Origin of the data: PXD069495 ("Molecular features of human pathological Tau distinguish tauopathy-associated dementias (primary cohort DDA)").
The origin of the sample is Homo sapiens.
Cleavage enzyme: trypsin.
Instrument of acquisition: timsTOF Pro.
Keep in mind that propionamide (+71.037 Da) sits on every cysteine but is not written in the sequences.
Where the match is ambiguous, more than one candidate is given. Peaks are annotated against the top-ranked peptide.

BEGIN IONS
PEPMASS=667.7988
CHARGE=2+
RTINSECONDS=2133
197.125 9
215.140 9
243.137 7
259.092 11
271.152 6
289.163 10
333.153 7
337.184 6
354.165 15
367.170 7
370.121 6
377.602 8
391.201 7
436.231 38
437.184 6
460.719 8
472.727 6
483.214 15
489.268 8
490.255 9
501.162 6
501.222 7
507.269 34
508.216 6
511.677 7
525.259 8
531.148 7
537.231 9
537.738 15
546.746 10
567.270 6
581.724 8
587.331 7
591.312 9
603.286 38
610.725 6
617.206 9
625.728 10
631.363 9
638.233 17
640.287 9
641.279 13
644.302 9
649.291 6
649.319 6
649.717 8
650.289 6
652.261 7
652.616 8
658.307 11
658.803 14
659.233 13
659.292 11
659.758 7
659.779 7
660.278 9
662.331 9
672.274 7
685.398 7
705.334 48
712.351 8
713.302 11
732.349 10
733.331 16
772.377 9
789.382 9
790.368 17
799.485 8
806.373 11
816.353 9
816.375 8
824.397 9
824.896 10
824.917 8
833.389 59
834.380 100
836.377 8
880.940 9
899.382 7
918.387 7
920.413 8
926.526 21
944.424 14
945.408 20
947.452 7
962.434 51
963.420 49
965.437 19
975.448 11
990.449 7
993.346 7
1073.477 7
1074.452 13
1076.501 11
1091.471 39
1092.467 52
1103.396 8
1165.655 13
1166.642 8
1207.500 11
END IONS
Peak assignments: [(215.140, "a2"), (243.137, "b2"), (271.152, "y2-H2O"), (289.163, "y2"), (354.165, "b3-H2O"), (436.231, "y3"), (483.214, "b4-H2O"), (501.222, "b4"), (507.269, "y4"), (537.738, "y9-H2O++"), (603.286, "y10++"), (658.803, "parent-H2O++"), (659.292, "parent-NH3++"), (705.334, "y6"), (713.302, "b6-H2O"), (834.380, "y7"), (945.408, "y8-H2O"), (963.420, "y8"), (1074.452, "y9-H2O"), (1092.467, "y9")]
Candidate: ELEEETN(-nh3)AFNR (moderate, 75%)
Precursor neutral mass: 1333.583 Da